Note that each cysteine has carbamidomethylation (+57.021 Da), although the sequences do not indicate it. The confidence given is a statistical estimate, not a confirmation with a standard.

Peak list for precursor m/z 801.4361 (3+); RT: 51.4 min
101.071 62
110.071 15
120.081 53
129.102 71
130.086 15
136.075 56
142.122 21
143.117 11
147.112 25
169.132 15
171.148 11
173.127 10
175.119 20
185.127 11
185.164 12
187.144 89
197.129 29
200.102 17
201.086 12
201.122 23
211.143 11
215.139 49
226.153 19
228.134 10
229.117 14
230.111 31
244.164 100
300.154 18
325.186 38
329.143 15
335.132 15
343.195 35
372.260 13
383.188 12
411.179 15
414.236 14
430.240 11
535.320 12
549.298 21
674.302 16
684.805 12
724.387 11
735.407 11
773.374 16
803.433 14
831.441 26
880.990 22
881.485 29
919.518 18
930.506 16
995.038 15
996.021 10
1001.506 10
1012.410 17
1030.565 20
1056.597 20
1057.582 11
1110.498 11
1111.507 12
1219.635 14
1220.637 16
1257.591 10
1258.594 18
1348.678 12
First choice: LTQAEVVSLLEYHALAEYKPK (confident)
Chemical formula: C111H176N26O33
Share of listed intensity explained: 72%
Cleavages seen: 15 of 20
Residues whose order the peaks leave open: L1-T2, S8-L10, A14-L15, A16-E17
Peak labels:
imm. Q: 101.071
imm. H: 110.071
y1-18: 129.102
y1-17: 130.086
imm. Y: 136.075
y1: 147.112
int SL-28: 173.127
int AL: 185.127
a2: 187.144
b2-18: 197.129
int QA: 200.102
int AE: 201.086
int SL: 201.122
b2: 215.139
y2-18: 226.153
int EV: 229.117
int TQ: 230.111
y2: 244.164
int AEV: 300.154
b3-18: 325.186
int QAE: 329.143
b3: 343.195
y3: 372.260
b4: 414.236
y4: 535.320
b7-17: 724.387
y6: 735.407
y14^2: 831.441
y15^2: 880.990
y15^2 13C: 881.485
y8: 919.518
y16^2: 930.506
y17^2: 995.038
y18^2: 1030.565
y9: 1056.597
y10: 1219.635
y10 13C: 1220.637
y11: 1348.678

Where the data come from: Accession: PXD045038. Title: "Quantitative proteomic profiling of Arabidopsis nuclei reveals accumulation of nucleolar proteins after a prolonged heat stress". Species of origin: Arabidopsis thaliana. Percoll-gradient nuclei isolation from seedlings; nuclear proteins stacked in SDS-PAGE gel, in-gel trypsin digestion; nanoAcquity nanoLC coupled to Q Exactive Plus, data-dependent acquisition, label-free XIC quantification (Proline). The digest was prepared with trypsin. Run on Q Exactive Plus.